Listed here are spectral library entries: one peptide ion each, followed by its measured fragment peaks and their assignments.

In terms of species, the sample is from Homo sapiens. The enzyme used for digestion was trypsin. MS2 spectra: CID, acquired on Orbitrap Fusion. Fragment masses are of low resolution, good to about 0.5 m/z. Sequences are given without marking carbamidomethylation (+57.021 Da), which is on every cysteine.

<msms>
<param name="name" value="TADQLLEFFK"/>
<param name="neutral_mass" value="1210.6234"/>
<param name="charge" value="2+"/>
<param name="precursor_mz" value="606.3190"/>
<mz>1040.5 1039.6 1089.4 796.5 797.6 1030.5 919.7 1041.6 902.0 683.5 230.1 684.4 960.3 441.2 925.6 570.4 924.5 961.1 947.7 1124.4 173.0 1177.0 1034.7 411.0 880.6 598.3 1090.6 909.3 900.9 790.9 939.0 785.1 817.6 589.2 737.3 1078.6 906.3 861.7 1185.3 145.1 791.8 836.0 710.2 490.9 1118.5 288.1 774.4 945.7 1120.7 1062.1 1186.2 1213.8 990.6 863.6 1045.6 975.1 1152.1 933.6 907.5 709.3 882.3 879.6 824.4 904.0</mz>
<intensity>100 78 67 42 41 39 32 31 31 30 29 28 28 27 24 24 22 22 21 21 20 20 19 19 19 17 17 17 17 16 16 16 15 15 15 15 15 15 14 14 14 14 14 14 14 14 13 13 13 13 13 13 12 12 12 12 12 12 12 12 12 11 11 11</intensity>
<ann>"" "y8" "" "y6" "" "" "" "" "" "y5" "" "" "" "y3" "" "y4" "y7" "" "" "" "b2" "" "" "" "" "" "" "" "" "" "" "" "" "" "" "" "" "" "" "a2" "" "" "" "" "" "b3" "" "" "" "" "" "" "" "" "" "" "" "" "" "" "" "" "" ""</ann>
</msms>
Match confidence: 0.99

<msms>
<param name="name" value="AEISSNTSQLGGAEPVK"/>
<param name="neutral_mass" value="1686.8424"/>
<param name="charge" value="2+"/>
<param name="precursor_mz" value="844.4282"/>
<mz>835.9 796.0 599.6 657.4 1115.7 747.3 343.3 769.1 985.6 569.6 1087.6 611.5 653.4 744.7 1200.6 581.0 745.5 658.5 788.5 735.9 1288.7 1086.5 1287.7 1116.6 986.6 577.2 836.8 774.4 838.6 704.4 798.0 1088.6 600.3 622.0 826.1 933.3 1201.7 825.4 771.6 648.4 898.5 558.4 768.2 654.3 726.9 570.3 1117.4 679.4 1197.6 201.1 737.4 695.5 691.3 823.5 685.6 770.5 728.4 791.9 758.0 792.8 437.5 799.2 585.4 1375.7</mz>
<intensity>100 79 79 73 62 60 60 56 51 49 48 47 47 47 46 45 44 42 41 40 39 38 38 37 36 35 35 33 32 32 31 31 31 30 30 29 29 29 29 28 28 28 28 27 27 26 25 24 24 23 23 23 23 23 23 23 23 23 22 22 22 22 22 22</intensity>
<ann>"" "" "" "y7" "" "" "y3" "" "y10" "" "" "" "" "y15 2+" "y12" "" "" "y7 M+1" "" "" "y13 M+1" "y11" "y13" "" "y10 M+1" "" "" "" "" "" "" "" "y6" "" "" "" "y12 M+1" "" "" "" "y9" "" "" "" "" "" "" "" "" "b2" "" "" "" "" "" "y8" "" "" "" "" "" "" "b6-NH3" ""</ann>
</msms>
Match confidence: 0.99

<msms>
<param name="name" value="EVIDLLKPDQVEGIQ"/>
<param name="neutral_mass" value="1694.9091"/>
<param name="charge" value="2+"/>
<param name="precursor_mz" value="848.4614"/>
<mz>815.8 816.8 751.5 702.5 683.4 750.3 686.1 570.4 147.0 800.7 653.4 1013.5 840.1 1152.6 718.4 457.0 902.1 569.3 684.5 626.7 682.4 604.5 655.4 652.3 571.3 439.1 810.9 762.3 739.4 740.9 685.3 937.2 827.5 688.7 826.2 711.7 741.7 925.3 582.0 799.2 735.9 589.6 534.9 1253.2 665.9 677.8 892.2 980.5 416.0 443.3 973.5 1052.4 446.2 622.5 867.5 458.0 620.0 703.2 967.7 634.0 1255.6 1023.1 1075.6 719.0</mz>
<intensity>100 86 84 77 71 57 51 48 48 47 45 43 41 36 36 36 34 33 33 33 32 31 31 31 31 30 30 29 29 28 28 28 27 27 26 26 25 25 24 24 24 24 24 24 24 24 24 24 24 24 24 23 23 23 23 23 23 23 23 22 22 22 22 22</intensity>
<ann>"" "" "" "" "b6" "" "" "b5" "y1" "" "" "y9" "" "" "" "b4" "" "" "b6 M+1" "" "" "" "a6 or y6-H2O" "" "" "b4-H2O" "" "" "" "" "" "" "" "" "" "" "" "" "" "" "" "" "" "" "" "y12 2+" "" "" "" "" "" "" "y4" "" "y8-H2O" "" "" "" "" "" "" "" "" "b13 2+"</ann>
</msms>
Match confidence: 0.99